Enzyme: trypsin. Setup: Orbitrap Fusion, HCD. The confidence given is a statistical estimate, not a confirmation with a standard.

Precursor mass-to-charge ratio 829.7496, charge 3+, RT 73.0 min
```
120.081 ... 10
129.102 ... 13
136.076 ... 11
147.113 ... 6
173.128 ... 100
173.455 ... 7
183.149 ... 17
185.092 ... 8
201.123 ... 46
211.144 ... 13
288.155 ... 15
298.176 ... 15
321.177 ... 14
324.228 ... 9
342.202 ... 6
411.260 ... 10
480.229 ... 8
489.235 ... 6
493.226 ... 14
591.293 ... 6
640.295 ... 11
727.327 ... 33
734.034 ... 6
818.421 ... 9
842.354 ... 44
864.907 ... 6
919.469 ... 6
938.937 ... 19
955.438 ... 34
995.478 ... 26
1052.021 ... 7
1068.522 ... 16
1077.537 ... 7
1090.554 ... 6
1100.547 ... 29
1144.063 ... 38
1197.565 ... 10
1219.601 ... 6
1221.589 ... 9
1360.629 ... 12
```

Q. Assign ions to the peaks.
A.
147.113: y1
321.177: y3
493.226: y5
640.295: y6
727.327: y7
842.354: y8
955.438: y9
1068.522: y10
1197.565: y11
1360.629: y12
938.937: y16^2+
995.478: y17^2+
1052.021: y18^2+
1100.547: y19^2+
734.034: y19^3+
1144.063: y20^2+
201.123: b2
288.155: b3
129.102: y1-H2O
864.907: y15-NH3^2+
173.128: a2
183.149: internal PI-CO
185.092: internal SP
211.144: internal PI
298.176: internal ISP
324.228: internal PIL
342.202: internal ILD
411.260: internal ISPI
120.081: immonium F
136.076: immonium Y

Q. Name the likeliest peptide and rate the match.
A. SISPILMQEKYEILDSFGDSSK
Chance of being right: 0.99